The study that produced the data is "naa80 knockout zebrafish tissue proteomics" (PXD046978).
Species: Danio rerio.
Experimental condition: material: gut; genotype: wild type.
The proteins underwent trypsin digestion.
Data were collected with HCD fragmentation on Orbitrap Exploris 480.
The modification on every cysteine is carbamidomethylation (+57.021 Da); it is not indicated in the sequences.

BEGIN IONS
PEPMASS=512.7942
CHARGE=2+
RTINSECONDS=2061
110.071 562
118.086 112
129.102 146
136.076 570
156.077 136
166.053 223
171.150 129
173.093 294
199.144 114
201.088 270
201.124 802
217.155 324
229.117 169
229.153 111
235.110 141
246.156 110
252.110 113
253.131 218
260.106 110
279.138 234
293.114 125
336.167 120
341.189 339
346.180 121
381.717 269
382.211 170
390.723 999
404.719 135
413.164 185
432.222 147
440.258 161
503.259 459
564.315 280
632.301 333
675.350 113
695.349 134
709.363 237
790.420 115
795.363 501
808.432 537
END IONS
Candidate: HNKDTIVVV
Estimated confidence: tentative
Alternatives: HNKDTLVVV (tentative)
Mass alone cannot separate the I and L versions.
Identified fragments for the leading candidate:
118.09: y1+
217.16: y2+
252.11: b2+
709.36: b6+
808.43: b7+
404.72: b7++
199.14: y2-H2O+
346.18: b6-H2O++
790.42: b7-H2O+
110.07: Imm-H